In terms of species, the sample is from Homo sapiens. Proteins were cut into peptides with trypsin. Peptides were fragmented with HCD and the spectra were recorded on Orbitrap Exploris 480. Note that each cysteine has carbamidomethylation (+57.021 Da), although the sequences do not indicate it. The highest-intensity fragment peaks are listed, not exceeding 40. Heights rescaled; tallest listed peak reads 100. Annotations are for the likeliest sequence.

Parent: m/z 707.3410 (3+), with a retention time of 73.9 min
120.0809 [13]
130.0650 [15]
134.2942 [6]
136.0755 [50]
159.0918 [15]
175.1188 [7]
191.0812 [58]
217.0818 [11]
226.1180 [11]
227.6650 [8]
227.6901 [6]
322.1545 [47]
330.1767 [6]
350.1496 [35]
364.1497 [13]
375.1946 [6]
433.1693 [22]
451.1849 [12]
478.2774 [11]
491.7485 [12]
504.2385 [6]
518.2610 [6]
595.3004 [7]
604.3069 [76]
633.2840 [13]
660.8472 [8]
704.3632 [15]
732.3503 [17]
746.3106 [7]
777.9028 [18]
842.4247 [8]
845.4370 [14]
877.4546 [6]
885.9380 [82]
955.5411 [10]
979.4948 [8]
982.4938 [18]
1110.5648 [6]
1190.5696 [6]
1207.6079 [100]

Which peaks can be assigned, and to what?
120.0809: immonium F | 136.0755: immonium Y | 159.0918: immonium W | 175.1188: y1 | 217.0818: int. SE | 226.1180: int. PQ | 322.1545: a2 | 350.1496: b2 | 364.1497: int. SEF | 375.1946: y3 | 451.1849: int. SEFS | 478.2774: int. QHLV | 491.7485: y8^2+ | 504.2385: y4 | 595.3004: y10-H2O^2+ | 604.3069: y10^2+ | 633.2840: y5 | 660.8472: y11^2+ | 704.3632: y12^2+ | 732.3503: y6 | 777.9028: y13^2+ | 842.4247: y14^2+ | 845.4370: y7 | 885.9380: y15^2+ | 982.4938: y8 | 1110.5648: y9 | 1190.5696: y10-NH3 | 1207.6079: y10

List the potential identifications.
YWSEFSIPQHLVEEAER (prob. 99%)

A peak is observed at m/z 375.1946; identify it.
The signal at m/z 375.1946 is annotated y3: the last 3 residues (AER), charge 1+.

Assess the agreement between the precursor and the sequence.
From the calculated m/z, 707.3410, an error of 0.0 ppm follows.